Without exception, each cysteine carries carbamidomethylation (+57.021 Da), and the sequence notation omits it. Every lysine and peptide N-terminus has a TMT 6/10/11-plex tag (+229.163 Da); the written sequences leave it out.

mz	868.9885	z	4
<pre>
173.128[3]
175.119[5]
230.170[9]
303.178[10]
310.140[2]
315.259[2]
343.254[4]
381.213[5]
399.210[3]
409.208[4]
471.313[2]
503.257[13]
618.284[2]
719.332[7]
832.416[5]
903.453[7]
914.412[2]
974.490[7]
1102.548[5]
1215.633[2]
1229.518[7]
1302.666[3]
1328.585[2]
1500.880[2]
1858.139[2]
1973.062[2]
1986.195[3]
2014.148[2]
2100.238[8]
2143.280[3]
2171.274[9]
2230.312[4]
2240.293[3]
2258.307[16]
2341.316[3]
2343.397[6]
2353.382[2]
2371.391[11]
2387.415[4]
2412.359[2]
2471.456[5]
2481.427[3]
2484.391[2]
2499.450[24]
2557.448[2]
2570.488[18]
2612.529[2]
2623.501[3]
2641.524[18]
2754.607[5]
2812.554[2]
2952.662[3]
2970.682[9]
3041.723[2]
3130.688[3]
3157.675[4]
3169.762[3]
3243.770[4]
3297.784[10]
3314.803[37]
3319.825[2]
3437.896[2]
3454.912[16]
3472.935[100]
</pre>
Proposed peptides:
- LQSQTENLKKQNASLQAAITDAEQR (0.99)
Modifications: only the fixed ones
Chemical formula: C139[13C]12H257N40[15N]3O49
Error: -0.1 ppm
Matched intensity: 74%
Cleavages seen: 19 of 24
From protein: Keratin, type II cytoskeletal 78 (KRT78, Q8N1N4)
Position in protein: 339-363
Order not shown by the fragments: S3-E6, N7-K9
Assigned peaks:
<pre>
173.128[3] ?
175.119[5] y1
230.170[9] intact tag
303.178[10] y2
310.140[2] ?
315.259[2] a1
343.254[4] b1
381.213[5] ?
399.210[3] ?
409.208[4] ?
471.313[2] b2
503.257[13] y4
618.284[2] y5
719.332[7] y6
832.416[5] y7
903.453[7] y8
914.412[2] ?
974.490[7] y9
1102.548[5] y10
1215.633[2] y11
1229.518[7] ?
1302.666[3] y12
1328.585[2] ?
1500.880[2] b9
1858.139[2] b10
1973.062[2] y16
1986.195[3] b11
2014.148[2] ?
2100.238[8] b12
2143.280[3] a13
2171.274[9] b13
2230.312[4] a14
2240.293[3] b14-H2O
2258.307[16] b14
2341.316[3] ?
2343.397[6] a15
2353.382[2] b15-H2O
2371.391[11] b15
2387.415[4] ?
2412.359[2] ?
2471.456[5] a16
2481.427[3] b16-H2O
2484.391[2] ?
2499.450[24] b16
2557.448[2] y19
2570.488[18] b17
2612.529[2] ?
2623.501[3] b18-H2O
2641.524[18] b18
2754.607[5] b19
2812.554[2] ?
2952.662[3] b21-H2O
2970.682[9] b21
3041.723[2] b22
3130.688[3] y24
3157.675[4] ?
3169.762[3] ?
3243.770[4] ?
3297.784[10] ?
3314.803[37] ?
3319.825[2] ?
3437.896[2] ?
3454.912[16] ?
3472.935[100] p
</pre>

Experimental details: The sample was prepared from Homo sapiens. Experimental condition: material: esophageal biopsy; multiplexed: Barrett's esophagus, paired adjacent normal and non-Barrett's control biopsies. Protease: trypsin. Instrument: Q Exactive HF-X. Fragment peaks have been charge-reduced to 1+ wherever their charge could be determined.